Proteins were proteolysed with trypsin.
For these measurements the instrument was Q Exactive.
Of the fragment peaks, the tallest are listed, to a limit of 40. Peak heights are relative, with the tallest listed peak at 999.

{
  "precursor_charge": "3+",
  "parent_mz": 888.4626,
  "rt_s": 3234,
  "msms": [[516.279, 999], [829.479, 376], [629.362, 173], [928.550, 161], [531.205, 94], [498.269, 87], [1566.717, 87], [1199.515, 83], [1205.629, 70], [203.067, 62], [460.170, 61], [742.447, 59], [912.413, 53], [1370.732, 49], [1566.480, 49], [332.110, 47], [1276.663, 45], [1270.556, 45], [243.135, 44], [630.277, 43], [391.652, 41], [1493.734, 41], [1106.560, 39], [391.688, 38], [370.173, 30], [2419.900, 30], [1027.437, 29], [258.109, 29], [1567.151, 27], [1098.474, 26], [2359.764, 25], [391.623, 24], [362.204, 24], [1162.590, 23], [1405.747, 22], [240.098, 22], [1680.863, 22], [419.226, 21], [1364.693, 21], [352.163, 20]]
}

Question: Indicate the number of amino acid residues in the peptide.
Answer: The peptide is 26 residues long.

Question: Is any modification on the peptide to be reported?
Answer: No, none.

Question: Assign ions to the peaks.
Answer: y4 at 362.20, y5 +G at 419.23, y6 +P at 516.28, y7 +I at 629.36, y8 +I at 742.45, y9 +S at 829.48, y10 +V at 928.55, y14 at 1370.73, b2 +SD at 203.07, b3 +E at 332.11, b4 +Q at 460.17, b5 +A at 531.21, b6 +V at 630.28, b13 at 1364.69, b14 +E at 1493.73, y6-18 at 498.27, int EQ-18 at 240.10, int EQ at 258.11, int PGGGT at 370.17

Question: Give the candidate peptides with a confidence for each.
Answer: SDEQAVLQIHTAAENQVSIIPGGGTK
Probability correct: 0.99

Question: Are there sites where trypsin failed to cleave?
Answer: No missed cleavages.